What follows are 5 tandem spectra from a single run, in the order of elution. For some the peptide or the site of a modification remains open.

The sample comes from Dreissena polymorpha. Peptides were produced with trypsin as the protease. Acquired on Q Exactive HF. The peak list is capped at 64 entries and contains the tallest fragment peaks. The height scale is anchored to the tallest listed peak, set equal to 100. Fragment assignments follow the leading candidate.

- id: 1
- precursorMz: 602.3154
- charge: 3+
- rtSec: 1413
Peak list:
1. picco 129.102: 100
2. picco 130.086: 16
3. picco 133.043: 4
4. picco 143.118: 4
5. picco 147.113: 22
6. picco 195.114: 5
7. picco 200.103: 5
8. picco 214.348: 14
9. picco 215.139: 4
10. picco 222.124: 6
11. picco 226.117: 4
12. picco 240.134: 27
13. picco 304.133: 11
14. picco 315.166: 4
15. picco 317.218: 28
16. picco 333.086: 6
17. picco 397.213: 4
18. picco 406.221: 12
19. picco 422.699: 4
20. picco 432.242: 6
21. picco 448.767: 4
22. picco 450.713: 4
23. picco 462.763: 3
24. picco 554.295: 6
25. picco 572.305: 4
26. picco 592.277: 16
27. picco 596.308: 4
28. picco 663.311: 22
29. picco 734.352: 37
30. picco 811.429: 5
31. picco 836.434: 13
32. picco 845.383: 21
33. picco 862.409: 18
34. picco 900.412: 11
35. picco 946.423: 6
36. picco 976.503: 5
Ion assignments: none made
Potential peptides: unidentified

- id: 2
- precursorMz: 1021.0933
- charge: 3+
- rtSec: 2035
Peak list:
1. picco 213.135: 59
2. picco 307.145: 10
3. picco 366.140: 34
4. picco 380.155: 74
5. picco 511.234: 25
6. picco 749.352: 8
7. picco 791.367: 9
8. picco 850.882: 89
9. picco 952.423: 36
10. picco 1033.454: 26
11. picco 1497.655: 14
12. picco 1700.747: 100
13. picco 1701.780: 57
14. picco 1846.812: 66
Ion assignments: none made
Potential peptides: unassigned

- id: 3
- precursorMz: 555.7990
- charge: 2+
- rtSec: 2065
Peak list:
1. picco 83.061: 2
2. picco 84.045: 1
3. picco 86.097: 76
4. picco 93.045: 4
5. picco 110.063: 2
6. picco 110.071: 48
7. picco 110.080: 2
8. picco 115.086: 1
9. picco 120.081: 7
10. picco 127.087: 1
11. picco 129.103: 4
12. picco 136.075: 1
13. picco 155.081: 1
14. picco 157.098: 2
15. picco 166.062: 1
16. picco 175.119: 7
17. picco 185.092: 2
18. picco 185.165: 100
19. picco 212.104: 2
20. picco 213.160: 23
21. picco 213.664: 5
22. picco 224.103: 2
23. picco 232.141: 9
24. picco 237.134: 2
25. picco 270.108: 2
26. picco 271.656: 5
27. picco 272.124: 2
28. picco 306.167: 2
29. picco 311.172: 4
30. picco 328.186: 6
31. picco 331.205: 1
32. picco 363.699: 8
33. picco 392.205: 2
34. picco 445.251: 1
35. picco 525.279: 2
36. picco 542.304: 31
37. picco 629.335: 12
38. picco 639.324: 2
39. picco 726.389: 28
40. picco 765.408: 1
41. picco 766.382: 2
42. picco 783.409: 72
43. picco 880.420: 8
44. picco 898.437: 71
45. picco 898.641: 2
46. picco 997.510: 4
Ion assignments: none made
Potential peptides: no confident match

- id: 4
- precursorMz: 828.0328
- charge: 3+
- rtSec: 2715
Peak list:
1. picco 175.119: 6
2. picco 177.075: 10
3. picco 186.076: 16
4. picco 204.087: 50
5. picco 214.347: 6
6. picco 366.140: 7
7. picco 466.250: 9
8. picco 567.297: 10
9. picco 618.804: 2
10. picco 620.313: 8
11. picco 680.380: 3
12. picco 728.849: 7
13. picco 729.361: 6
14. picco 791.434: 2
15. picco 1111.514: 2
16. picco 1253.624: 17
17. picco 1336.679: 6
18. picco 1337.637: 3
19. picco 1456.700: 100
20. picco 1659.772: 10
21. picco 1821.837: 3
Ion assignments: none made
Potential peptides: no confident match

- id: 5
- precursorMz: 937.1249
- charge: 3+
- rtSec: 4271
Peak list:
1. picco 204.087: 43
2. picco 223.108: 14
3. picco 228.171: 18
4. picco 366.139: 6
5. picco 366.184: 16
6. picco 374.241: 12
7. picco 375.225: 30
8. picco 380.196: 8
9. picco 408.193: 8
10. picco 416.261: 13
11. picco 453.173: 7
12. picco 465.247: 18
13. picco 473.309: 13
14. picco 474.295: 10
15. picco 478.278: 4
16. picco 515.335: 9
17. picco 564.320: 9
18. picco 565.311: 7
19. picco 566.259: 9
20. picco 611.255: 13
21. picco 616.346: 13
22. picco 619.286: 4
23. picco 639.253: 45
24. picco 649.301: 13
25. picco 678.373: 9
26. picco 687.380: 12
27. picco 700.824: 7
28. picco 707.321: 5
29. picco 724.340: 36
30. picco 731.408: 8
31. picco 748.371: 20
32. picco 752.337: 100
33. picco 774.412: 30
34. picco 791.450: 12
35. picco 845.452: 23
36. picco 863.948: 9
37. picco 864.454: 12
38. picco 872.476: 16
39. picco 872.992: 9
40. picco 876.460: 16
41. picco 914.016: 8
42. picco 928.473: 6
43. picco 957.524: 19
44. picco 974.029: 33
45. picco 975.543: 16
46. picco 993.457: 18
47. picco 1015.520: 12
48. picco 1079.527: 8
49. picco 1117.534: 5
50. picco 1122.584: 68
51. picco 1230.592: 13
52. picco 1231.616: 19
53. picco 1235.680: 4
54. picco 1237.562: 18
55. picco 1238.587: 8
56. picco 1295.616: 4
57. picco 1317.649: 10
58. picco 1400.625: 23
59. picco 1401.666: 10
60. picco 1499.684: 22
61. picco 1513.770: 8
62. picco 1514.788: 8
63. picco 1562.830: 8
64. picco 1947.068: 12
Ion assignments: none made
Potential peptides: no confident match